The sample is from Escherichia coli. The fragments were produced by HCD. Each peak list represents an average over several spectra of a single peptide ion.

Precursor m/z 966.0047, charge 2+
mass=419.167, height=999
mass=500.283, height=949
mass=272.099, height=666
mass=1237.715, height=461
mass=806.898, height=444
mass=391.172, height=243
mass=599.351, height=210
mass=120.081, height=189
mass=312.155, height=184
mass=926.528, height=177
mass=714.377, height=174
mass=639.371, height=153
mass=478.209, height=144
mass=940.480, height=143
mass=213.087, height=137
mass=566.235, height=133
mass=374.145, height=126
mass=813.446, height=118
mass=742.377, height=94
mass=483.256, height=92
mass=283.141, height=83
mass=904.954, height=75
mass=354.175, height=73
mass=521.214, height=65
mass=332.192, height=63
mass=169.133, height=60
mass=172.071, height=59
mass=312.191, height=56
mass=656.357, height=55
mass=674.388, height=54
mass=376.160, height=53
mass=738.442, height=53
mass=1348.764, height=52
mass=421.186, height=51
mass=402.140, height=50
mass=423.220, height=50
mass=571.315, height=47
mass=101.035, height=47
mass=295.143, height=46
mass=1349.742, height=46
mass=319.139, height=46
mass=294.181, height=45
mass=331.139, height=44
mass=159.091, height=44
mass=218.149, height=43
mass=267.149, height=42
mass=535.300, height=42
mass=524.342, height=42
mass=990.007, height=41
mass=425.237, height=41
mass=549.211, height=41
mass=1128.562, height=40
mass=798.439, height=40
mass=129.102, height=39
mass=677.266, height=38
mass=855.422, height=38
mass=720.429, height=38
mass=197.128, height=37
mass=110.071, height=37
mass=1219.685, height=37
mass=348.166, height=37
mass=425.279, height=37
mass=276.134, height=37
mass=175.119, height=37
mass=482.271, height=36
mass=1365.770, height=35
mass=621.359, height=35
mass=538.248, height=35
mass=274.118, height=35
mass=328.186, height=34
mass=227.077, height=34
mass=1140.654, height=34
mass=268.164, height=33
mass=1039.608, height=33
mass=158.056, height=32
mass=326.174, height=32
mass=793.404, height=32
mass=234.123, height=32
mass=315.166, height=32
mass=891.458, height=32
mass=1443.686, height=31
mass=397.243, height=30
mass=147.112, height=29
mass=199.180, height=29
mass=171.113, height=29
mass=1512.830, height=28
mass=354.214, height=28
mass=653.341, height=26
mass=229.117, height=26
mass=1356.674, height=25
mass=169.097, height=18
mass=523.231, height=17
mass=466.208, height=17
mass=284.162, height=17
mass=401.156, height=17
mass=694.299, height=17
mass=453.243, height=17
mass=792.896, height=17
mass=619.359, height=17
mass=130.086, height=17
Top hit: [Carbamyl]-GGNFFQPTILVDVPANAK
Probability: 99%
Chemical formula: C88H135N23O26 | Share of listed intensity explained: 70% | Protein match: Succinate-semialdehyde dehydrogenase [NADP(+)] GabD (gabD, P25526) | Protein's organism: Escherichia coli
Fragment matches: y1 147.112 | y2 218.149 | y3 332.192 | y5 500.283 | y6 599.351 | y7 714.377 | y8 813.446 | y9 926.528 | y10 1039.608 | y11 1140.654 | y12 1237.715 | y12++ 619.359 | y13 1365.770 | y14 1512.830 | b1 101.035 | b2 158.056 | b3 272.099 | b4 419.167 | b5 566.235 | b6 694.299 | y1-H2O 129.102 | y1-NH3 130.086 | y3-NH3 315.166 | y5-NH3 483.256 | y13-H2O++ 674.388 | b4-H2O 401.156 | b4-NH3 402.140 | b5-NH3 549.211 | b6-NH3 677.266 | a4 391.172 | a5 538.248 | int. PA 169.097 | int. VP-CO 169.133 | int. GN 172.071 | int. VP 197.128 | int. FF-CO 267.149 | int. VPA 268.164 | int. FQ 276.134 | int. PAN 283.141 | int. PTI-H2O 294.181 | int. FF 295.143 | int. DVP 312.155 | int. PTI 312.191 | int. GNF 319.139 | int. LVD 328.186 | int. PANA 354.175 | int. PTIL 425.279 | int. GNFF 466.208 | int. PTILV 524.342 | int. PTILVD 639.371 | imm(F) 120.081